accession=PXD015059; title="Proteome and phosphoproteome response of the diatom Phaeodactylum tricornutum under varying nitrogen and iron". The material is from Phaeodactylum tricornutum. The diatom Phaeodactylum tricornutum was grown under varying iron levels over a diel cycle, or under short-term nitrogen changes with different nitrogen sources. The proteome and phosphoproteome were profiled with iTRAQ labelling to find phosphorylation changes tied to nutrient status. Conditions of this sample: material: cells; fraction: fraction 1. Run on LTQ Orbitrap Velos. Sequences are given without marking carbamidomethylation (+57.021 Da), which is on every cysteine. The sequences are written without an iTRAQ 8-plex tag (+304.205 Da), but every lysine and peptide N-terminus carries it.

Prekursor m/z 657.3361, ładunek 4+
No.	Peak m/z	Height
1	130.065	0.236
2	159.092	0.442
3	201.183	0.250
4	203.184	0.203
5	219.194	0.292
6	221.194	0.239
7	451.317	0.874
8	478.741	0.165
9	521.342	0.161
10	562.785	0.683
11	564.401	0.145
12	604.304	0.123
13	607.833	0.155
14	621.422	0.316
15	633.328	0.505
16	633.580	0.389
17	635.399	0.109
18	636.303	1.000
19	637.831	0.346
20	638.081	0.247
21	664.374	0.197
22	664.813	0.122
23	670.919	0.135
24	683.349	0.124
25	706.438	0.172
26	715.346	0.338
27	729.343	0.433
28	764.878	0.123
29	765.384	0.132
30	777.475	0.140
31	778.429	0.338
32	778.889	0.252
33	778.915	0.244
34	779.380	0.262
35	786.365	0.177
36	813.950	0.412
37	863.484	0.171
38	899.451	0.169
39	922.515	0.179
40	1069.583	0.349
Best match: no reliable match
Measured neutral mass: 2625.315 Da